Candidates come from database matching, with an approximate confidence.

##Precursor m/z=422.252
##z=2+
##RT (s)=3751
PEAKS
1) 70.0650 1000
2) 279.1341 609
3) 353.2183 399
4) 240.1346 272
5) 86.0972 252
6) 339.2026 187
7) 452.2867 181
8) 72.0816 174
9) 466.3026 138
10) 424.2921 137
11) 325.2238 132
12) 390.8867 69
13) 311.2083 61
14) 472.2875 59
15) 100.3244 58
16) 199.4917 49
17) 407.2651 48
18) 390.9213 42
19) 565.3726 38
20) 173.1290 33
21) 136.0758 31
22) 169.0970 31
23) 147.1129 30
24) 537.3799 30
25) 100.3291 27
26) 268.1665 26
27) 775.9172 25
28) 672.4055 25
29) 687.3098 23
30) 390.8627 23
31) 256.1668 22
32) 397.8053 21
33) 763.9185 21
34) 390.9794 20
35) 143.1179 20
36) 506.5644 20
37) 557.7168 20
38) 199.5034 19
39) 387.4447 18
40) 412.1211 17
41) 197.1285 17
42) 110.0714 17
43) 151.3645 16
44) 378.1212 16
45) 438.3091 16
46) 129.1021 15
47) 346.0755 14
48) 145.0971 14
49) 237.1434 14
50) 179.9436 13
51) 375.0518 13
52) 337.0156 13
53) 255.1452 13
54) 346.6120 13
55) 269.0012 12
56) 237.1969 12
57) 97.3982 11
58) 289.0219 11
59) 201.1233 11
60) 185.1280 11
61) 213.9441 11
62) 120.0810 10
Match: VPAALIPY (prob. 0.90)
Mods: none
Elemental formula: C42H66N8O10
Theoretical neutral mass: 842.4902 Da
Intensity explained: 77%
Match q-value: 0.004
Source protein: Serine--tRNA ligase (serS, A0A0B7GRK3)
Protein positions: 412-419
Observed mass: 842.489 Da
Specificity: one end was not made by the enzyme
Order not shown by the fragments: V1-P2, P7-Y8
Peaks accounted for: y2 (279.1341), b2 (197.1285), b3 (268.1665), b4 (339.2026), b5 (452.2867), b6 (565.3726), a4 (311.2083), a5 (424.2921), a6 (537.3799), internal-PA (169.0970), internal-AL (185.1280), internal-PAA (240.1346), internal-AAL (256.1668), internal-PAAL (353.2183), internal-PAALI (466.3026), immonium P (70.0650), immonium V (72.0816), immonium L/I (86.0972), immonium Y (136.0758)

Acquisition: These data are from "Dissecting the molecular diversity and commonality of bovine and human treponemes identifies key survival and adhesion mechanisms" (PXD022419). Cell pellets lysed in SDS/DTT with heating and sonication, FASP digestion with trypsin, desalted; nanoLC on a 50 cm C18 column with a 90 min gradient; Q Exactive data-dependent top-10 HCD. Recorded for this sample: organism: Treponema phagedenis; material: cell pellet. Proteins were proteolysed with trypsin. Instrument = Q Exactive.